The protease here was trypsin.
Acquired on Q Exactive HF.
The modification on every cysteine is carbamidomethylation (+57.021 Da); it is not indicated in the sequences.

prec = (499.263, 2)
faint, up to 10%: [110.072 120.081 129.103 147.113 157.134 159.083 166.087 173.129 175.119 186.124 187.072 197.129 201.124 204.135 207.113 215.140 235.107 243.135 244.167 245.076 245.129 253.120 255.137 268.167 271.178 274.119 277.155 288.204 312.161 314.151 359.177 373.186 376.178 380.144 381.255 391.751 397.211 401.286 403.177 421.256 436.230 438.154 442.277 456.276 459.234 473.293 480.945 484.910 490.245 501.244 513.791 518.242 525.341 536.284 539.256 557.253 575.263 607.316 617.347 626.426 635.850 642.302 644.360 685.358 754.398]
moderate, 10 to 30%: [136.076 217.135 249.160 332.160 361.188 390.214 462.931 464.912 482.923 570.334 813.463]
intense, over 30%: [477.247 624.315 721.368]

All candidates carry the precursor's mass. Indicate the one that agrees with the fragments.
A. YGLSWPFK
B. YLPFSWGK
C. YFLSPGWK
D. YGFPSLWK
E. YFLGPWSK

B fits best. Compare the matched b and y ions: 1 for A, 8 for B, 2 for C, 1 for D and 1 for E.

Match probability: 99%
Fragment assignments: 721.368 [y6], 624.315 [y5], 477.247 [y4], 249.160 [a2], 136.076 [Imm-Y], 390.214 [y3], 332.160 [internal PFS], 361.188 [y6(2+)], 217.135 [internal PF-CO], 120.081 [Imm-F], 204.135 [y2], 245.129 [internal PF], 518.242 [internal PFSW], 314.151 [internal PFS-H2O], 235.107 [internal FS], 129.103 [y1-H2O], 207.113 [internal FS-CO], 575.263 [internal PFSWG], 147.113 [y1], 277.155 [b2], 274.119 [internal SW], 373.186 [y3-NH3], 186.124 [y2-H2O], 459.234 [y4-H2O]